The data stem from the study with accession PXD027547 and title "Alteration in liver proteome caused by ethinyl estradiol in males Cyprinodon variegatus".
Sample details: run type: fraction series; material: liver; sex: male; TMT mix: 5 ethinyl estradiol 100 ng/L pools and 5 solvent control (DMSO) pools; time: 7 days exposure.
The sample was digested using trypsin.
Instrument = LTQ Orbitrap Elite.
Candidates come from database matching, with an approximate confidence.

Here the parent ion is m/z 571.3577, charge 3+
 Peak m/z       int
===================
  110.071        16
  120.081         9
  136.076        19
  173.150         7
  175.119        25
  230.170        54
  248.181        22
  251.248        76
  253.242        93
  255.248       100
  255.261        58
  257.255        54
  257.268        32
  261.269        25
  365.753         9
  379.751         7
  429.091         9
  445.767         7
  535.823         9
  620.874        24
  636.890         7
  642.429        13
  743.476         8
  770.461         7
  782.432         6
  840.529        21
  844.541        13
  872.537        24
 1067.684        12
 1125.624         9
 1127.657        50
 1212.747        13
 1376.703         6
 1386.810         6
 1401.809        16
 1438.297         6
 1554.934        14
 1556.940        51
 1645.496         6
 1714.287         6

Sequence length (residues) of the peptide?
12 residues.

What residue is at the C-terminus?
Arginine [R].

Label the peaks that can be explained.
175.119 (y1); 230.170 (tag ion); 379.751 (b3^2+); 535.823 (b6^2+); 620.874 (b8^2+); 642.429 (y6); 743.476 (y7); 840.529 (y8); 844.541 (a4); 872.537 (b4); 1125.624 (y11); 1127.657 (b7)

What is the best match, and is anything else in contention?
[+229.1629]-K[+229.1629]GNNPTGLLALR - 99%

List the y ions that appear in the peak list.
y1, y6, y7, y8 and y11.

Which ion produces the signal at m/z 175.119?
At m/z 175.119 the ion is y1, which denotes the last residue (R), charge 1+.